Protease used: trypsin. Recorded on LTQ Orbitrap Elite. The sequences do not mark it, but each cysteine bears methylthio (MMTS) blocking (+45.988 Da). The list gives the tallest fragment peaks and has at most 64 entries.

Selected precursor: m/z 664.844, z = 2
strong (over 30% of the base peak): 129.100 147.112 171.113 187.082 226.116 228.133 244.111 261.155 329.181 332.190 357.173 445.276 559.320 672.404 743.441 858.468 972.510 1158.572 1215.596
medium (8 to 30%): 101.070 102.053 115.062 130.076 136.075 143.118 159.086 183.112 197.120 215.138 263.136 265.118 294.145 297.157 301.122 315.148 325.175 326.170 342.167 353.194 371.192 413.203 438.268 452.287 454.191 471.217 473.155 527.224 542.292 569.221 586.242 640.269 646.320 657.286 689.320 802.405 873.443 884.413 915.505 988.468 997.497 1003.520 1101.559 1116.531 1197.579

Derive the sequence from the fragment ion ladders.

The precursor ion at m/z 664.844 carries charge 2+, so its neutral mass is 1327.673 Da.

y ladder (C-terminus first), start = water + proton (19.018):
y1 147.112: +128.094 = K
y2 261.155: +114.043 = N
y3 332.190: +71.035 = A
y4 445.276: +113.086 = L/I
y5 559.320: +114.044 = N
y6 672.404: +113.084 = L/I
y7 743.441: +71.037 = A
y8 858.468: +115.027 = D
y9 972.510: +114.042 = N
y10 1101.559: +129.049 = E
y11 1158.572: +57.013 = G
y12 1215.596: +57.024 = G
The gap from the last y ion to the whole peptide (MH+) is 113.08, which corresponds to L/I

b fragments, read from the N-terminus, starting with one proton (1.007):
b2 171.113: +170.106 = tentatively A + V, or G + L/I, order unknown
b3 228.133: +57.020 = G
b4 357.173: +129.040 = E
b5 471.217: +114.044 = N
b6 586.242: +115.025 = D
b7 657.286: +71.044 = A
b9 884.413: +227.127 = tentatively A + R, or L/I + N, or Q + V, order unknown
b10 997.497: +113.084 = L/I
From the final b ion to the whole peptide (MH+ minus water): 313.17 = residues not identified by this step

Peptide: LGGENDALNLANK | calculated mass: 1327.673 Da. Caveat: nothing in these steps tells L from I.

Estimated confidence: almost certain
Marked peaks:
147.112 → y1
261.155 → y2
332.190 → y3
445.276 → y4
559.320 → y5
672.404 → y6
743.441 → y7
858.468 → y8
972.510 → y9
1101.559 → y10
1158.572 → y11
1215.596 → y12
171.113 → b2
228.133 → b3
357.173 → b4
471.217 → b5
586.242 → b6
657.286 → b7
884.413 → b9
997.497 → b10
542.292 → y5-NH3
1197.579 → y12-H2O
454.191 → b5-NH3
569.221 → b6-NH3
143.118 → a2
329.181 → a4